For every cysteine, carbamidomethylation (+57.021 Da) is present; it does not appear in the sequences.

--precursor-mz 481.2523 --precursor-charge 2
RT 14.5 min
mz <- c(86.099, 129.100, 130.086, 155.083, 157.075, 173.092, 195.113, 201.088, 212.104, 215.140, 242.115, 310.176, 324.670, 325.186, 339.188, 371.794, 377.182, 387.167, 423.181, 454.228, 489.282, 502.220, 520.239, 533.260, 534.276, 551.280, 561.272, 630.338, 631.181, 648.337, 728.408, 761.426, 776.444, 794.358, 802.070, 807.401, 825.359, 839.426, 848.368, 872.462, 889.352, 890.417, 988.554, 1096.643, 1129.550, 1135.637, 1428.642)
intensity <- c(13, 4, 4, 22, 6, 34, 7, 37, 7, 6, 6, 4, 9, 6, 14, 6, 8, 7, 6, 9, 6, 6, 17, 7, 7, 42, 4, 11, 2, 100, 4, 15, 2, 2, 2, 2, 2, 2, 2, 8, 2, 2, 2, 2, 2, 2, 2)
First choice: AELPPGSYK (99%)
Theoretical neutral mass: 960.4916 Da
Precursor error: -1.7 ppm
Share of listed intensity explained: 67%
Cleavages seen: 5 of 8
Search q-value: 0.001
Organism: Bos taurus
Order not shown by the fragments: A1-E2, G6-S7, Y8-K9
Fragment assignments: 310.176 = y_2 | 454.228 = y_4 | 551.280 = y_5 | 648.337 = y_6 | 324.670 = y_6++ | 761.426 = y_7 | 201.088 = b_2 | 130.086 = y_1-NH3 | 872.462 = y_8-H2O | 173.092 = a_2 | 155.083 = internal PG | 195.113 = internal PP | 242.115 = internal PGS | 86.099 = imm(L/I)

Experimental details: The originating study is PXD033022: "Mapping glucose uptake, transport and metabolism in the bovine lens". The specimen is from Bos taurus. The study maps glucose uptake, transport and metabolism across regions of ex vivo cultured bovine lenses, using MALDI imaging of stable isotope-labelled glucose metabolites over incubation times. A gel-based proteomics arm detects glucose transporters (GLUTs) in micro-dissected epithelium and fibre cell regions of fresh lenses. The sample was digested using trypsin. The experiment used TripleTOF 5600 as its mass spectrometer.